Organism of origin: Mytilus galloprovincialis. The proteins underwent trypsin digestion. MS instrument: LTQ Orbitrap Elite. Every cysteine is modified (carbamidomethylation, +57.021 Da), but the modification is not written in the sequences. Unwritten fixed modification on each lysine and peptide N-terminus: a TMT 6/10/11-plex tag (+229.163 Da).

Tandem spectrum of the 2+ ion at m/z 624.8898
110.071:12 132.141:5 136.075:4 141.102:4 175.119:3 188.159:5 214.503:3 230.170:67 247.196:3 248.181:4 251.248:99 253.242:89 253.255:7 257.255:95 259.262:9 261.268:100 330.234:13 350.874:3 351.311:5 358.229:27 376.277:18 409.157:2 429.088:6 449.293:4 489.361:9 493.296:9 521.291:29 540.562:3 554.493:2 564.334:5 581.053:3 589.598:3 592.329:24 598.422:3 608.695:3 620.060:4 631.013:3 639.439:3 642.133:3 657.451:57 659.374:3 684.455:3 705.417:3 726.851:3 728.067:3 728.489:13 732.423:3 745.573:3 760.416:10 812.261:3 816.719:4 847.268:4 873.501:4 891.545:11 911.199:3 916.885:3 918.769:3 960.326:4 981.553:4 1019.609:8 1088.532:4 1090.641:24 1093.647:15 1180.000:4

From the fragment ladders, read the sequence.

Precursor neutral mass is 1247.765 Da (m/z 624.8898, charge state 2+).

The y-ion series, read from the C-terminus, with a start of 19.018 (water plus a proton):
y1 376.277: +357.259 = K(+229.16)
y2 489.361: +113.084 = L/I
y4 657.451: +168.090 = a gap consistent with A + P
y5 728.489: +71.038 = A
y6 891.545: +163.056 = Y
Remaining mass between the last y ion and MH+: 357.23 = Q with the terminal +229.16

b ladder as read from the N-terminus, with a proton (1.007) as the base:
b1 358.229: +357.222 = Q with the terminal +229.16
b2 521.291: +163.062 = Y
b3 592.329: +71.038 = A
b5 760.416: +168.087 = a gap consistent with A + P
b6 873.501: +113.085 = L/I
Taking water and the last b ion from MH+ leaves 357.26 = K(+229.16)

Combined: QYA<gap 168.087>LK. These steps give only the mass of each gap. Any L could be I.

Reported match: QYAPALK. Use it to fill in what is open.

The gap of 168.087 is PA, calculated 168.090.
The peptide's calculated mass is 1247.764 Da.

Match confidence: 99%
Peak annotations:
- 376.28: y1
- 489.36: y2
- 657.45: y4
- 728.49: y5
- 891.55: y6
- 358.23: b1
- 521.29: b2
- 592.33: b3
- 760.42: b5
- 873.50: b6
- 639.44: y4-18
- 330.23: a1
- 493.30: a2
- 564.33: a3
- 732.42: a5
- 136.08: imm Y
- 230.17: tag ion